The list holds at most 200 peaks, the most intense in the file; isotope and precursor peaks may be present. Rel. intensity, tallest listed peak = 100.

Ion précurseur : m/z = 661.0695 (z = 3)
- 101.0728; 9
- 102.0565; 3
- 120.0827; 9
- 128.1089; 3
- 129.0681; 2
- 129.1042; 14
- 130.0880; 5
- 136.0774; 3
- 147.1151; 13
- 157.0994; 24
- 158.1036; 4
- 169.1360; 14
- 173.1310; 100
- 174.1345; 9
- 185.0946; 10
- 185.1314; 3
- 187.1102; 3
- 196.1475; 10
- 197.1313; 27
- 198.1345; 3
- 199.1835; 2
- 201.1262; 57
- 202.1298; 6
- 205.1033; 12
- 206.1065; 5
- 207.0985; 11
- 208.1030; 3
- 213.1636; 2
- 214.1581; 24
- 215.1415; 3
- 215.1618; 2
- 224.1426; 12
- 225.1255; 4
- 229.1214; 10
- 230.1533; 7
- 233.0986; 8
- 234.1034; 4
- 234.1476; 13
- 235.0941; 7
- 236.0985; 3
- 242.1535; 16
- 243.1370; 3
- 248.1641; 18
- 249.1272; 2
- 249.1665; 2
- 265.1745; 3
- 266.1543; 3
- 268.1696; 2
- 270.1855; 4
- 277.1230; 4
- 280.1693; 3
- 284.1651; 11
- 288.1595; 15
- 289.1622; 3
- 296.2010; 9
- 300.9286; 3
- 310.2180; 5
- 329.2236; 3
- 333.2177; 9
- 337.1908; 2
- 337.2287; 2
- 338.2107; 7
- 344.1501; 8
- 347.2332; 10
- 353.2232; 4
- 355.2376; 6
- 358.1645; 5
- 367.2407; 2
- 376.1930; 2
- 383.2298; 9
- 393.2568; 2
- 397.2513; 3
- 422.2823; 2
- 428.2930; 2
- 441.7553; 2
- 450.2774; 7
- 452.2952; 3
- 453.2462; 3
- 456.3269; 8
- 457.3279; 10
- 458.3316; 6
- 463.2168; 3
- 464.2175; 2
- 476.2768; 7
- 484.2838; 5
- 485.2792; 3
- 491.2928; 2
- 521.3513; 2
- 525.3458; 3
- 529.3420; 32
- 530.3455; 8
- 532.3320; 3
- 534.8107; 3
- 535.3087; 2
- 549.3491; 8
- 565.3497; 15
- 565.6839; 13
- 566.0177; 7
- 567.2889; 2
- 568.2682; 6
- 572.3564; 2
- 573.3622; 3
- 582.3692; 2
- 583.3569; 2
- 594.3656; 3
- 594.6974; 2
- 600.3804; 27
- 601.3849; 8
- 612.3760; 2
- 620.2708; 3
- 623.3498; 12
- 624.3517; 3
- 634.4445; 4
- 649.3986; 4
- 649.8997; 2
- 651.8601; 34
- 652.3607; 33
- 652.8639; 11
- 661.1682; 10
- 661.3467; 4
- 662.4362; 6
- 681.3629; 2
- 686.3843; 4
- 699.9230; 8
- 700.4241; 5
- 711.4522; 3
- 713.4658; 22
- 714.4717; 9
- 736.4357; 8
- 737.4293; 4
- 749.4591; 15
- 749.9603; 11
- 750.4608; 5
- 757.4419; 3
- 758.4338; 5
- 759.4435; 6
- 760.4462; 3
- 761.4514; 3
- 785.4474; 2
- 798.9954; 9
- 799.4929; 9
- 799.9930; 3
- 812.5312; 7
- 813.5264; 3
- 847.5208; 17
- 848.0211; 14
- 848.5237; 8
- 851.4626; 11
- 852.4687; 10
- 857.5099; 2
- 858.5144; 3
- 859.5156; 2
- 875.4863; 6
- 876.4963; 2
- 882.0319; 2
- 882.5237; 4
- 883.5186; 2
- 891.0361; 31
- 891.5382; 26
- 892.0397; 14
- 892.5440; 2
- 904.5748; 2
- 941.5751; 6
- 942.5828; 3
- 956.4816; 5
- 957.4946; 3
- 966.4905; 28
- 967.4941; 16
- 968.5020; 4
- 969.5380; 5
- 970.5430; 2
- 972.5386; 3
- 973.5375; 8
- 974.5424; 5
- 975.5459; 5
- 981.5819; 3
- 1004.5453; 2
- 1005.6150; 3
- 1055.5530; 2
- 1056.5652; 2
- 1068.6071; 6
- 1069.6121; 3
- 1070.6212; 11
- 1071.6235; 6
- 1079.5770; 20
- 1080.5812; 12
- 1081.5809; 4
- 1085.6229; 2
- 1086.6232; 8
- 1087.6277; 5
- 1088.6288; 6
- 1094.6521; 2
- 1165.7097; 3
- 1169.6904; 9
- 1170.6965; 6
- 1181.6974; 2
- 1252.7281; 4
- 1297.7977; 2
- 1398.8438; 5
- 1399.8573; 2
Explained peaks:
y(1) +K: 147.1151
y(2) +S: 234.1476
y(3) +V: 333.2177
y(5) +PV: 529.3420
y(5)++: 265.1745
y(6) +A: 600.3804
y(7) +I: 713.4658
y(8) +V: 812.5312
y(9) +E: 941.5751
y(10) +E: 1070.6212
y(11) +V: 1169.6904
y(12) +K: 1297.7977
y(12)++: 649.3986
y(13) +T: 1398.8438
y(13)++: 699.9230
y(14)++ +V: 749.4591
y(15)++ +V: 798.9954
y(16)++ +P: 847.5208
y(16)+++: 565.3497
y(17)++ +S: 891.0361
b(2) +TV: 201.1262
b(3) +S: 288.1595
b(5) +PV: 484.2838
b(6) +V: 583.3569
y(1)-H2O: 129.1042
y(1)-NH3: 130.0880
y(6)-H2O: 582.3692
y(17)-H2O++: 882.0319
y(17)-NH3++: 882.5237
a(2): 173.1310
internal SP-CO: 157.0994
internal PV-CO: 169.1360
internal SP: 185.0946
internal IA: 185.1314
internal VS: 187.1102
internal PV: 197.1313
internal VI: 213.1636
internal VE: 229.1214
internal TK: 230.1533
internal VSP-H2O: 266.1543
internal APV: 268.1696
internal VSP: 284.1651
internal PVV: 296.2010
internal VTK: 329.2236
internal VEE: 358.1645
internal APVV: 367.2407
internal PVVT: 397.2513
internal VVTK: 428.2930
internal PVVTK: 525.3458
E immonium: 102.0565
internal SP-CO isotope: 158.1036
a(2) isotope: 174.1345
internal PV isotope: 198.1345
b(2) isotope: 202.1298
b(3) isotope: 289.1622
y(5) isotope: 530.3455
y(16)+++ isotope: 565.6839
y(16)+++ 2nd isotope: 566.0177
y(6) isotope: 601.3849
y(12)++ isotope: 649.8997
y(13)++ isotope: 700.4241
y(7) isotope: 714.4717
y(14)++ isotope: 749.9603
y(14)++ 2nd isotope: 750.4608
y(15)++ isotope: 799.4929
y(15)++ 2nd isotope: 799.9930
y(16)++ isotope: 848.0211
y(16)++ 2nd isotope: 848.5237
y(17)++ isotope: 891.5382
y(17)++ 2nd isotope: 892.0397
y(17)++ 3rd isotope: 892.5440
y(9) isotope: 942.5828
y(10) isotope: 1071.6235
y(11) isotope: 1170.6965
y(13) isotope: 1399.8573
Putative peptide: TVSPVVTKVEEVIAPVVSK
Certainty: 99%
Formula: C90H157N21O28; Calculated monoisotopic mass: 1980.1507 Da; Explained intensity: 52%; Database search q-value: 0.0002; Protein's organism: Brochothrix thermosphacta

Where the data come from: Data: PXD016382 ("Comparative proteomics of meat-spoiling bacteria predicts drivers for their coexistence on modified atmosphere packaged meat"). Recorded for this sample: material: bacterial cells; medium: meat simulation medium; time: exponential growth phase. The peptides come from proteins digested with trypsin. Measured on Q Exactive HF-X (HCD).